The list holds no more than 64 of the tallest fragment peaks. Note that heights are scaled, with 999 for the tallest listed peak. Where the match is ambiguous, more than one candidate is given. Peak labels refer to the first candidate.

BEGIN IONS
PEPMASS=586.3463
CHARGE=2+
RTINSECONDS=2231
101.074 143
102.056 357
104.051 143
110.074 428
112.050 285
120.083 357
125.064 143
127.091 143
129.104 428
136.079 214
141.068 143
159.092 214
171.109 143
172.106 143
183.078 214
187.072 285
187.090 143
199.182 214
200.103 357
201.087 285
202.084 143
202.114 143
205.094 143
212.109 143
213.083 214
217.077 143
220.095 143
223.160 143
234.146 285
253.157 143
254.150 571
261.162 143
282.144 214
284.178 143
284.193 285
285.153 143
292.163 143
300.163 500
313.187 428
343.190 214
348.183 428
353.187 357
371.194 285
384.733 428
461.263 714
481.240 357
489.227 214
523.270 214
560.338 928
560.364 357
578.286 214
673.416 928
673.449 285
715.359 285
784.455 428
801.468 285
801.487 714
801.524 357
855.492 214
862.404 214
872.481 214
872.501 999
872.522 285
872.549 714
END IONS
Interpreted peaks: y2 +SK (234.146), y3 +N (348.183), y5 +VI (560.338), y6 +I (673.416), y7 +Q (801.487), y8 +A (872.522), b2 +EG (187.072), b4 +IA (371.194), y1-H2O (129.104), y7-NH3 (784.455), y8-NH3 (855.492), b3-H2O (282.144), b4-H2O (353.187), b5-H2O (481.240), a1 (102.056), int. IAQ (313.187)
Candidates: {"EGIAQIVINSK": "confident, 99%"}
Modifications: none
Calculated monoisotopic mass: 1170.6608 Da
Matched intensity: 35%
Bonds covered: 7 of 10
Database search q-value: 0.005

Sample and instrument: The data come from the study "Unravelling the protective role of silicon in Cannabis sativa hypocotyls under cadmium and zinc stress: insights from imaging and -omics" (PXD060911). Sample organism: Cannabis sativa. Experimental condition: material: hypocotyl; treatment: cadmium + silicon. Proteins were subjected to digestion with trypsin. The measurements used TripleTOF 6600 as the mass spectrometer and CID for fragmentation.